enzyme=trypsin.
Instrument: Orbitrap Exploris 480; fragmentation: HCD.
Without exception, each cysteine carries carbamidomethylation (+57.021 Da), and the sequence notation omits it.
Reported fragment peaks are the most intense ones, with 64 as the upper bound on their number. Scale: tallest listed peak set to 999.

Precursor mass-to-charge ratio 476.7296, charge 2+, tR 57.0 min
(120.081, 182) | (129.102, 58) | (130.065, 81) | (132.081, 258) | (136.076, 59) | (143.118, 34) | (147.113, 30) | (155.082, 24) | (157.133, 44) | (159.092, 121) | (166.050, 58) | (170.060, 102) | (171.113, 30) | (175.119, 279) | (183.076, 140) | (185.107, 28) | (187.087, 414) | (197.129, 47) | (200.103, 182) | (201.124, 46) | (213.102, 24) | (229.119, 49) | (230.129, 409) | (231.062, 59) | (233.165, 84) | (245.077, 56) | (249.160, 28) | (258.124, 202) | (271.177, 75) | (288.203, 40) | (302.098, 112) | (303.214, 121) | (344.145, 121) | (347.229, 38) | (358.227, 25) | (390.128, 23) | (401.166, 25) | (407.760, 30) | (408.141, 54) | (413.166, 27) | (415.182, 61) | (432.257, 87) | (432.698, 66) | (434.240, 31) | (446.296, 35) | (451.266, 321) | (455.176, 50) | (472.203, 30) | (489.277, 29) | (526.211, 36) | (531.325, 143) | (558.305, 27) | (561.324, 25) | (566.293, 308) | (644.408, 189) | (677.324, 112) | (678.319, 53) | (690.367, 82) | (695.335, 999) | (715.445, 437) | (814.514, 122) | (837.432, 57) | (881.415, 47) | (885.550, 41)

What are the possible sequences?
AWEDYIR (almost certain)

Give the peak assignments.
mz,ion
175.119,y1
288.203,y2
451.266,y3
566.293,y4
695.335,y5
881.415,y6
258.124,b2
271.177,y2-NH3
434.240,y3-NH3
677.324,y5-H2O
432.698,y6-NH3++
230.129,a2
245.077,int. ED
390.128,int. EDY-H2O
408.141,int. EDY
136.076,immonium Y
159.092,immonium W
Apparently also in the isolation window: AQLDDAVALVEKR, charge 3, m/z 476.60; its peaks: b2 200.103, y2 303.214, y3 432.257, y4 531.325, y5 644.408, y6 715.445, y7 814.514, y8 885.550